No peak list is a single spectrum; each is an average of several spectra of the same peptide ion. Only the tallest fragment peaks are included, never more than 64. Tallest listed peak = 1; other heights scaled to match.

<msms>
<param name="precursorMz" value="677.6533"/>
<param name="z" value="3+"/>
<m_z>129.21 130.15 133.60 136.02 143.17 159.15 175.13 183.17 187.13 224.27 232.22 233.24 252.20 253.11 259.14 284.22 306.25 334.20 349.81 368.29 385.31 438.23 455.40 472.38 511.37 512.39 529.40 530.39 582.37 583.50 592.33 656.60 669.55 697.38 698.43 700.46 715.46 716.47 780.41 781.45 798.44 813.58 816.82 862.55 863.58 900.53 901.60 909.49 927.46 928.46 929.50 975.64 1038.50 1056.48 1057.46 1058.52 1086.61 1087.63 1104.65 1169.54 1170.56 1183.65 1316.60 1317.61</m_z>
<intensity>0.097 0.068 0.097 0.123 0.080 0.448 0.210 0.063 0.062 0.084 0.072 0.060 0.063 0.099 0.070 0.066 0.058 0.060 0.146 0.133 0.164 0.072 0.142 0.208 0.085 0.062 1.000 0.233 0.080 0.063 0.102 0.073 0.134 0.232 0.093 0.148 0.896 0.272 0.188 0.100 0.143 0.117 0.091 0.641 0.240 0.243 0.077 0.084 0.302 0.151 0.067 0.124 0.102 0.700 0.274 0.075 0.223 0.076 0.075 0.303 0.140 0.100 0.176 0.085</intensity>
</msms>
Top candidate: HDLTDDTEELFWGSPIR
Posterior probability: 0.99
Molecular formula: C90H131N23O31
Fragment assignments: 159.15: imm W | 175.13: y1 | 253.11: b2 | 368.29: y3-NH3 | 385.31: y3 | 455.40: b8-H2O^2 or y4-NH3 | 472.38: y4 | 511.37: y5-H2O | 529.40: y5 | 530.39: y5 13C | 582.37: b5 | 697.38: b6 | 715.46: y6 | 716.47: y6 13C | 780.41: b13^2 or b7-H2O | 798.44: b7 | 862.55: y7 | 863.58: y7 13C | 927.46: b8 | 928.46: b8 13C | 975.64: y8 | 1038.50: b9-H2O | 1056.48: b9 | 1057.46: b9 13C | 1086.61: y9-H2O | 1104.65: y9 | 1169.54: b10 | 1170.56: b10 13C | 1316.60: b11 | 1317.61: b11 13C

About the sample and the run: Sample source (organism): Zea mays. Fragmentation = HCD. Fragment tolerance: 0.5 m/z.